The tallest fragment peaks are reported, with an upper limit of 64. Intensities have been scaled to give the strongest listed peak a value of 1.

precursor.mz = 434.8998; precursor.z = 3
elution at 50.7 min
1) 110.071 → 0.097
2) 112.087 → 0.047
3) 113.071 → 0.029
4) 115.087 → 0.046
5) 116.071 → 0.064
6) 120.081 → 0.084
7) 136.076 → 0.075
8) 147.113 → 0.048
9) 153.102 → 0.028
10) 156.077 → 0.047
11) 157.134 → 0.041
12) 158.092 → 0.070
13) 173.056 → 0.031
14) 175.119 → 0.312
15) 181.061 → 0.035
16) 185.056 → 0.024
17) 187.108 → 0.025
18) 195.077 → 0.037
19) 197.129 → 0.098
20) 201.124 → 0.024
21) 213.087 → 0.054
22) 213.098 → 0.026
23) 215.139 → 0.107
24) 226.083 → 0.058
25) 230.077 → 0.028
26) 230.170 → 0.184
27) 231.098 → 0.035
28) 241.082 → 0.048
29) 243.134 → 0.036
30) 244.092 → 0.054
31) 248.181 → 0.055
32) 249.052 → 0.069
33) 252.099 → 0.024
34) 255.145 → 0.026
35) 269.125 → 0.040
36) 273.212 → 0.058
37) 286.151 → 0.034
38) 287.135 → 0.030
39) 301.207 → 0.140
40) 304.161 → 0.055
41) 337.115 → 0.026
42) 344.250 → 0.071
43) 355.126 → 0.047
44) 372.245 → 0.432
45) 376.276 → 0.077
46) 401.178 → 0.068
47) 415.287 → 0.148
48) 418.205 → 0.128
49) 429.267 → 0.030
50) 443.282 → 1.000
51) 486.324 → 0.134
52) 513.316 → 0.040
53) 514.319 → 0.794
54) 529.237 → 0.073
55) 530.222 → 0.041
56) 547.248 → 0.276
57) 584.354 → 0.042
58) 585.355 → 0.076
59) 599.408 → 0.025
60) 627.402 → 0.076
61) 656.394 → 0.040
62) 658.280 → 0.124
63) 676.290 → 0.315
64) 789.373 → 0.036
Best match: (+229.16)-AAAALEENER, probability 0.99
Molecular formula: C51[13C]4H92N15[15N]O20
Calculated monoisotopic mass: 1301.6778 Da
Mass error: -0.2 ppm
Intensity explained: 75%
Bonds covered: 9 of 9
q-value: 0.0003
Residues the ladder does not order: none
Fragment assignments:
- 443.282: b3
- 514.319: b4
- 372.245: b2
- 676.290: y5
- 175.119: y1
- 547.248: y4
- 230.170: tag ion
- 415.287: a3
- 301.207: b1
- 486.324: a4
- 418.205: y3
- 658.280: y5-H2O
- 215.139: int LE-CO
- 627.402: b5
- 529.237: y4-H2O
- 344.250: a2
- 158.092: y1-NH3
- 401.178: y3-NH3
- 273.212: a1
- 226.083: int EN-H2O
- 304.161: y2
- 244.092: int EN
- 112.087: Imm-R-NH3
- 530.222: y4-NH3
- 789.373: y6
- 243.134: int LE
- 286.151: y2-H2O
- 287.135: y2-NH3
- 599.408: a5

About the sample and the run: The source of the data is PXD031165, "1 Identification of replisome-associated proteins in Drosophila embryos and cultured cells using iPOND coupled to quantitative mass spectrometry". The material is from Drosophila melanogaster. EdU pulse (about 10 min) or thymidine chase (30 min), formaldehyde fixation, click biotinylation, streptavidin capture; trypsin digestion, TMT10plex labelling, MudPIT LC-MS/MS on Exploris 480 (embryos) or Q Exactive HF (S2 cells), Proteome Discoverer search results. Conditions of this sample: extract: iPOND streptavidin pull-down of EdU-labelled nascent chromatin; multiplexed conditions: EdU pulse and thymidine chase replicates. Digest: trypsin. Fragmentation by HCD.